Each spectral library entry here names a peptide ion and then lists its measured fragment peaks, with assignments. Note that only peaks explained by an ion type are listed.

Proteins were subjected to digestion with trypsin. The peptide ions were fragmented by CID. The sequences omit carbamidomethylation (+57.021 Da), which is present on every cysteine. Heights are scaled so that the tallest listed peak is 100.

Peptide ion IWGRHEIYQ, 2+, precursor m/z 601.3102
86.096, 9 Imm-L/I
130.050, 20 y1-NH3
136.074, 32 Imm-Y
147.077, 100 y1
272.178, 34 a2
300.169, 26 b2
310.139, 50 y2
528.273, 40 b8(2+)
544.763, 9 y8(2+)
592.307, 6 p-H2O(2+)
779.388, 9 b6
892.476, 27 b7
902.434, 13 y7
1027.539, 4 a8
1038.524, 13 b8-NH3
1055.547, 6 b8
1088.522, 13 y8
Estimated confidence: high, 95%

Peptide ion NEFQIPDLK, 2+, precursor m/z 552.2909
86.096, 6 Imm-L/I
87.054, 25 a1
88.039, 49 Imm-D
102.056, 11 Imm-E
120.079, 46 Imm-F
213.088, 15 int. PD
216.098, 53 a2
226.081, 15 b2-H2O
244.092, 100 b2
260.196, 41 y2
276.133, 9 int. FQ
391.159, 37 b3
430.748, 12 y7(2+)
472.275, 89 y4
495.268, 14 y8(2+)
543.276, 14 p-H2O(2+)
585.363, 13 y5
632.305, 25 b5
695.413, 5 y6-H2O
713.415, 19 y6
860.493, 55 y7
989.531, 10 y8
Estimated confidence: very high, 99%

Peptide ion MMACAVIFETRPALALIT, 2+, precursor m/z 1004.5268
70.065, 32 Imm-P
102.055, 27 y1-H2O
185.127, 36 int. AL
227.176, 23 int. LI
233.150, 18 y2
334.122, 20 b3
363.116, 22 int. MAC
417.272, 34 y4
466.163, 38 a4
494.151, 17 b4
565.192, 26 b5
579.389, 21 int. PALALI
664.262, 100 b6
698.445, 60 y7
739.849, 13 b13(2+)
759.336, 18 b7-H2O
777.344, 53 b7
831.908, 42 b15(2+)
832.411, 59 b15(2+)+i
888.458, 61 b16(2+)
935.975, 13 b17-H2O(2+)
944.996, 30 b17(2+)
945.499, 60 b17(2+)+i
955.588, 38 y9
996.007, 20 p-NH3(2+)
1231.710, 32 y11
1310.601, 50 b11
1344.771, 24 y12
Estimated confidence: very high, 99%